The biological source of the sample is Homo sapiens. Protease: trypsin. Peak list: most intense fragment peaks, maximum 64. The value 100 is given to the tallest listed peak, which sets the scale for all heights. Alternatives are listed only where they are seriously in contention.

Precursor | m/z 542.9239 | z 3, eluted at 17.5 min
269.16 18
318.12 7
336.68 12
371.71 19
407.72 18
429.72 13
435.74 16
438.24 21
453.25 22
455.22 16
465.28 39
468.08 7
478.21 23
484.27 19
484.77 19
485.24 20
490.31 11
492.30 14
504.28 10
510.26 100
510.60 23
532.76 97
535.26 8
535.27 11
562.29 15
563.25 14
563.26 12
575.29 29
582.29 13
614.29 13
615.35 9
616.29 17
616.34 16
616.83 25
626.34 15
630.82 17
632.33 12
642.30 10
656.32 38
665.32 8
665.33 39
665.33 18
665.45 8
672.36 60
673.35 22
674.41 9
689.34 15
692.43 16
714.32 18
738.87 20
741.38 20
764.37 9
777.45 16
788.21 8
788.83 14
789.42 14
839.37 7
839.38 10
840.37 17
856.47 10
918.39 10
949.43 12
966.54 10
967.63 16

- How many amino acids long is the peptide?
  Length: 14 residues.

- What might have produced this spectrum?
  AKS[Phospho]PVPKS[Phospho]PVEEAK [near certain, 99%]

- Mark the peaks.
  672.36: y6+ | 336.68: y6++ | 839.37: y7+ | 532.76: y9++ | 582.29: y10++ | 630.82: y11++ | 714.32: y12++ | 563.26: b5+ | 478.21: b8++ | 741.38: y7-H3PO4+ | 949.43: y8-H2O+ | 966.54: y9-H3PO4+ | 665.33: y12-H3PO4++ | 269.16: b3-H3PO4+ | 465.28: b5-H3PO4+ | 642.30: b6-H2O+ | 656.32: b12-H3PO4++ | 510.26: p-H3PO4+++ | 455.22: internal PVEE